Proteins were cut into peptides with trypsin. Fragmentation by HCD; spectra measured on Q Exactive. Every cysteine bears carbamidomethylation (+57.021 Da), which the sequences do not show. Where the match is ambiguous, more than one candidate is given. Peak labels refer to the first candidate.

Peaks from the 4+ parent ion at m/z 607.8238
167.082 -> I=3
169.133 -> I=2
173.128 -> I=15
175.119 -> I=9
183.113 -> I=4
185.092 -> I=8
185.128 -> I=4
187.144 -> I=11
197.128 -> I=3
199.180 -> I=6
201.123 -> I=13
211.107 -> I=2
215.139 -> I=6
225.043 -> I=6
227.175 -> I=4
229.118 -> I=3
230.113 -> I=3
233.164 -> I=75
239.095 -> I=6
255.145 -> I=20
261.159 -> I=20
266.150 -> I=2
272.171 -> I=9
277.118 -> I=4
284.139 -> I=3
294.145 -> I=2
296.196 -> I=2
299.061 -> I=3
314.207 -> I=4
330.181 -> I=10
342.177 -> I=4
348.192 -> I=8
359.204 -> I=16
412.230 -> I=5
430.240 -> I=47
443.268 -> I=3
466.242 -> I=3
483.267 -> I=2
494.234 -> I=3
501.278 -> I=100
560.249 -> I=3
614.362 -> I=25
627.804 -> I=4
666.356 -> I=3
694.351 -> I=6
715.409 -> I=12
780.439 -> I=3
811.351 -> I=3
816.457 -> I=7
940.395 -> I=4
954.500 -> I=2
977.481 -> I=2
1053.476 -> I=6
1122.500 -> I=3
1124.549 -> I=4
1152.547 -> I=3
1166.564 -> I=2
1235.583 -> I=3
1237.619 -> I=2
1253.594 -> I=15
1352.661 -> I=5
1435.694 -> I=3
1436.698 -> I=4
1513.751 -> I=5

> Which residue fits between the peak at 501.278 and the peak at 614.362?
Observed difference: 113.084. Matching residue: leucine or isoleucine (L/I). Residue mass: 113.084.

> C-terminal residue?
R = arginine.

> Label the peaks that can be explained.
  175.119 y1 +R
  272.171 y2 +P
  359.204 y3 +S
  430.240 y4 +A
  501.278 y5 +A
  614.362 y6 +I
  715.409 y7 +T
  816.457 y8 +T
  261.159 b2 +FI
  348.192 b3 +S
  954.500 b8
  1513.751 b12
  255.145 y2-17
  342.177 y3-17
  412.230 y4-18
  483.267 y5-18
  330.181 b3-18
  443.268 b4-18
  233.164 a2
  167.082 SP-18 internal
  173.128 IS-28 internal
  183.113 IS-18 internal
  185.092 SP internal
  185.128 IA internal
  187.144 TI-28 internal
  197.128 TI-18 internal
  199.180 LL-28 internal
  201.123 IS internal
  211.107 EV-18 internal
  215.139 TI internal
  227.175 LL internal
  229.118 EV internal
  230.113 AAS internal
  277.118 FE internal
  284.139 PW internal
  296.196 ISL-18 internal
  314.207 ISL internal
  494.234 LENH internal
  560.249 PWFE internal

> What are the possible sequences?
FISLLENHPWFEVTTIAASPR
Reliability: 99%
Next best: none in contention

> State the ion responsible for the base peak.
The peak at m/z 501.278 comes from y5, that is, the last 5 residues (AASPR), charge 1+.

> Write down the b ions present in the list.
b2, b3, b8 and b12.

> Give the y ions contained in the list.
y1, y2, y3, y4, y5, y6, y7 and y8.